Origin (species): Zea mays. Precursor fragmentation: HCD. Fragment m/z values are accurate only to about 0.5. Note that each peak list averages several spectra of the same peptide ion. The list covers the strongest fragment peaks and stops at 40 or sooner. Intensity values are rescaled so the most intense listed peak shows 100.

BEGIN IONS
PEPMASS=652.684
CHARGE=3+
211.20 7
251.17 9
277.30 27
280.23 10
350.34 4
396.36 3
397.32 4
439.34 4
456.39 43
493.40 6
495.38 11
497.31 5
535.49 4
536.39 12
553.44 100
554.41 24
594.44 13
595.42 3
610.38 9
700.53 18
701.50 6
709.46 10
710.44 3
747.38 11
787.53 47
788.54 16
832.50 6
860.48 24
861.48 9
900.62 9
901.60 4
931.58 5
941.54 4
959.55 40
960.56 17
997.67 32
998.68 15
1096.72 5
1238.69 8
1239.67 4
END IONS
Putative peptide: SYDPFHLVPLSFPPALR
Certainty: confident
Theoretical neutral mass: 1955.0305 Da
Intensity explained: 86%
Cleavages seen: 10 of 16
Ion assignments:
y_4 456.39
y_5 553.44
y_5++ 277.30
y_6 700.53
y_7 787.53
y_8 900.62
y_9 997.67
y_10 1096.72
b_2 251.17
b_5 610.38
b_6 747.38
b_7 860.48
b_8 959.55
y_4-NH3 439.34
y_5-H2O 535.49
y_5-NH3 536.39
b_8-H2O 941.54
b_11-H2O 1238.69
a_7 832.50
y_5 13C 554.41
y_6 13C 701.50
y_7 13C 788.54
b_7 13C 861.48
y_8 13C 901.60
b_8 13C 960.56
y_9 13C 998.68
b_11-H2O 13C 1239.67